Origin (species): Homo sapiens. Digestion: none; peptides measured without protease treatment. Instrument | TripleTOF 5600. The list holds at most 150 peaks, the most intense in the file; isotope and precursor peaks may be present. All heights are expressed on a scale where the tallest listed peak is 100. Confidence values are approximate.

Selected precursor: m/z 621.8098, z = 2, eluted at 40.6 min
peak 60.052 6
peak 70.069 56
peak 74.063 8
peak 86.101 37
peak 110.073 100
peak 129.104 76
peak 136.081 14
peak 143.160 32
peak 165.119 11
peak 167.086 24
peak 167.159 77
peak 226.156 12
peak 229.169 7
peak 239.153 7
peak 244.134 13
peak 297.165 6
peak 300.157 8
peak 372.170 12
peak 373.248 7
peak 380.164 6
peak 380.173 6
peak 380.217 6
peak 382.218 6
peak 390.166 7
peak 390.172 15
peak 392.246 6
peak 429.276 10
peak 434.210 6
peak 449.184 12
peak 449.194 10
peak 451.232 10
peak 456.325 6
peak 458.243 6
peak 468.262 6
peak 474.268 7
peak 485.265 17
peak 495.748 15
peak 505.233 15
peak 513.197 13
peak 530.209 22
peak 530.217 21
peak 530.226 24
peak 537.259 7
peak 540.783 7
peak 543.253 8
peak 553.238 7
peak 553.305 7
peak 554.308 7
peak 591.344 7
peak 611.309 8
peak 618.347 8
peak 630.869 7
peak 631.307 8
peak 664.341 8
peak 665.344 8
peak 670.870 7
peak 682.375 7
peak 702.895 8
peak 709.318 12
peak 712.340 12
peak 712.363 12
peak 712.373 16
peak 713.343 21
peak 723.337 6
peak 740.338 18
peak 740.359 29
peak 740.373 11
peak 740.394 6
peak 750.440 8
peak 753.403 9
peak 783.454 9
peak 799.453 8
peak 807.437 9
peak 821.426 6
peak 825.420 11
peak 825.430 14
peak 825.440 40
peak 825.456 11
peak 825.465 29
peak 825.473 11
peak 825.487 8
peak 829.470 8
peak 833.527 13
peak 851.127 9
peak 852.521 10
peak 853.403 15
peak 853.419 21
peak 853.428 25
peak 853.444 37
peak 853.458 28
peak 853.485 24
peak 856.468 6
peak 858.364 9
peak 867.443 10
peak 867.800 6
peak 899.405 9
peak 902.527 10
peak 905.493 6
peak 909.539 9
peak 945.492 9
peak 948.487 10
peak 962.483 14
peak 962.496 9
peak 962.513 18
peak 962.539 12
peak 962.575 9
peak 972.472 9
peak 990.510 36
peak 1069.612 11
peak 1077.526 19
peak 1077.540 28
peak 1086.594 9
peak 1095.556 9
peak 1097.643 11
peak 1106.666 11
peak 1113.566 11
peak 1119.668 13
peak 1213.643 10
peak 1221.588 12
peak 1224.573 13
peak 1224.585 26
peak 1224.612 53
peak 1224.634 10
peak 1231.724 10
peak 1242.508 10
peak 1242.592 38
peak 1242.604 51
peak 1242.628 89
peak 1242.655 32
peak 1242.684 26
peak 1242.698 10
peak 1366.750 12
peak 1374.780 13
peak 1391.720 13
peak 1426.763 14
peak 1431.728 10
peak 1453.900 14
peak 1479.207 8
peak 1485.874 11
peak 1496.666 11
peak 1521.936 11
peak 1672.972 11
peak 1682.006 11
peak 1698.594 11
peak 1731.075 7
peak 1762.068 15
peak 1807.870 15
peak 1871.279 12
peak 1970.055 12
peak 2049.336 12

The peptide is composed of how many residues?
Residue count: 10.

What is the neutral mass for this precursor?
In daltons, 1241.605, from (m/z − 1.00728) × 2.

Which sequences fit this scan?
- EERDPLLHSF - 0.98

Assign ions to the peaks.
* 110.073 = immonium H
* 372.170 = y3-H2O+
* 390.172 = y3+
* 495.748 = b8++
* 513.197 = b4-NH3+
* 530.217 = b4+
* 712.363 = a6+
* 723.337 = b6-NH3+
* 740.359 = b6+
* 825.440 = a7+
* 853.444 = b7+
* 962.496 = a8+
* 972.472 = b8-H2O+
* 990.510 = b8+
* 1077.526 = b9+
* 1095.556 = y9-H2O+
* 1113.566 = y9+
* 1242.604 = precursor+

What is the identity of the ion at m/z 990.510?
m/z 990.510 is due to b8+, that is, the first 8 residues (EERDPLLH), charge 1+.